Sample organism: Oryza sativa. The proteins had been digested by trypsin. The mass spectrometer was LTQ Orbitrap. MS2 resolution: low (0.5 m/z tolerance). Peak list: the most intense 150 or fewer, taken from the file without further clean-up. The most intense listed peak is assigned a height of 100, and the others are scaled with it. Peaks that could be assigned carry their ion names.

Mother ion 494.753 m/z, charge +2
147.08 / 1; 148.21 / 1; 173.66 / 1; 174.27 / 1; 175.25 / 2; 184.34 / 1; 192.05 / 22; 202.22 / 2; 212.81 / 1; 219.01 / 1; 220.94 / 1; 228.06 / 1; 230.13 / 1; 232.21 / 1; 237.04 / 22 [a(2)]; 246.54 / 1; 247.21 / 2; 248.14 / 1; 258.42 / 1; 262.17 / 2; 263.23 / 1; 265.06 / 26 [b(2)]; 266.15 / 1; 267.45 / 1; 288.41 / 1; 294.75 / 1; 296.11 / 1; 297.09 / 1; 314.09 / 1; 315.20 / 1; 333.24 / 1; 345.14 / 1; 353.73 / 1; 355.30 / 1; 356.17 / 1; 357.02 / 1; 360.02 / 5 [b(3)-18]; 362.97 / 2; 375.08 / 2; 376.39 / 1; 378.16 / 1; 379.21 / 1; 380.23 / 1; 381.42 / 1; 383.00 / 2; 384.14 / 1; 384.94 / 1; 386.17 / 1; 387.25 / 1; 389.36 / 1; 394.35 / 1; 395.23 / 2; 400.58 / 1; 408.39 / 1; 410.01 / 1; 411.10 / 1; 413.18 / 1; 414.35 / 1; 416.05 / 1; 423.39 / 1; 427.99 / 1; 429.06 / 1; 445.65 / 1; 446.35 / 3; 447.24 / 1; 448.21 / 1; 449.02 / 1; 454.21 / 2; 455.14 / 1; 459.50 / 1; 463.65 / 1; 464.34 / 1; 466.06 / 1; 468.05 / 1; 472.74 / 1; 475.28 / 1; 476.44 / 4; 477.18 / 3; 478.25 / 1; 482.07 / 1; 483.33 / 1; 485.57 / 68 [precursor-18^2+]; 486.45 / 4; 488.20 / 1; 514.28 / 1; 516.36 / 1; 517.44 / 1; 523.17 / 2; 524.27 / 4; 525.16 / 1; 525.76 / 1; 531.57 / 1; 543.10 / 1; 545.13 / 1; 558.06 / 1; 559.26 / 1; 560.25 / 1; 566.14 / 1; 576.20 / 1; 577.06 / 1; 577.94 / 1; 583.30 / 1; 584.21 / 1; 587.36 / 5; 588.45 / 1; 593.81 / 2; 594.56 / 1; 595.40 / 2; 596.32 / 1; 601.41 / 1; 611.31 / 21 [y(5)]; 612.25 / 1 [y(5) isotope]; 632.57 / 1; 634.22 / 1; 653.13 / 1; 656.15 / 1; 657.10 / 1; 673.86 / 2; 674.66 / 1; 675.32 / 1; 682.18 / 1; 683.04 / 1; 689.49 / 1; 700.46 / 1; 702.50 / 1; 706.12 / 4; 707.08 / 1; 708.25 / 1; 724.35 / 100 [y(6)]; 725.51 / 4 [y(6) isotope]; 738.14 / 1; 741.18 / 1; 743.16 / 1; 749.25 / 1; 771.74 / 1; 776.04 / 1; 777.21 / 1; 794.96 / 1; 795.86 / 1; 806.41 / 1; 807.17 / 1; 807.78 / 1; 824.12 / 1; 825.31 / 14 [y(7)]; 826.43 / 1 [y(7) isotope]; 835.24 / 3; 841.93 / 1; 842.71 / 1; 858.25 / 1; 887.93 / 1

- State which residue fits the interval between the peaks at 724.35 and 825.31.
  Delta = 100.96; match: threonine (T) (residue mass 101.05).

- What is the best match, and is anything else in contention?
  YTIDTFTK - 0.99

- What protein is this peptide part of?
  ATP synthase (Os02g0131300, A3A2T4), residues 105 to 112.